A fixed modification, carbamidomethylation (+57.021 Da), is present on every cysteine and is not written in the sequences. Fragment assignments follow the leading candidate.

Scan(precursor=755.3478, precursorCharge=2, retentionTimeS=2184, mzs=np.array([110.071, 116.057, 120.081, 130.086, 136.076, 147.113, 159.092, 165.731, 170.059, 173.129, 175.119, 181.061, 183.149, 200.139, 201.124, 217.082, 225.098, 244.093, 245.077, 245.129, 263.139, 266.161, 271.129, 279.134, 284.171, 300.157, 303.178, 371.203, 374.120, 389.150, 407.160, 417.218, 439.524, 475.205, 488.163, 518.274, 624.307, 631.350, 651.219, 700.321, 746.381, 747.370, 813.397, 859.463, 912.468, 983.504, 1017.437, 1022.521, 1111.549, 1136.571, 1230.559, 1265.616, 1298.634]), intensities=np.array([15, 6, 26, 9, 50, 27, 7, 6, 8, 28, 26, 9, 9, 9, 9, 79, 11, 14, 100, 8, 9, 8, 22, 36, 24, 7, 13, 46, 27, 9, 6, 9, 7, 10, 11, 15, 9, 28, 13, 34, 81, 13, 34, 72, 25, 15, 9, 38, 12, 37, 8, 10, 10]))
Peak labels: 147.113 y1; 284.171 y2; 371.203 y3; 518.274 y4; 631.350 y5; 746.381 y6; 859.463 y7; 1022.521 y8; 1136.571 y9; 1265.616 y10; 245.077 b2; 374.120 b3; 488.163 b4; 651.219 b5; 130.086 y1-NH3; 266.161 y2-H2O; 624.307 y10-H2O^2; 217.082 a2; 225.098 internal SH; 244.093 internal EN; 110.071 immonium H; 120.081 immonium F; 136.076 immonium Y
Putative peptide: DEENYLDLFSHK - near certain
Elemental formula: C67H96N16O24
Monoisotopic mass: 1508.6783 Da
Explained intensity: 64%
Cleavages seen: 10 of 11
From protein: KH domain-containing, RNA-binding, signal transduction-associated protein 1 (KHDRBS1, Q07666)
Residues: 141-152
Species: Homo sapiens
Measured neutral mass: 1508.681 Da
Stretches of unproven order: D1-E2

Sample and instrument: Sample organism: Homo sapiens. MS2 fragmentation method: HCD.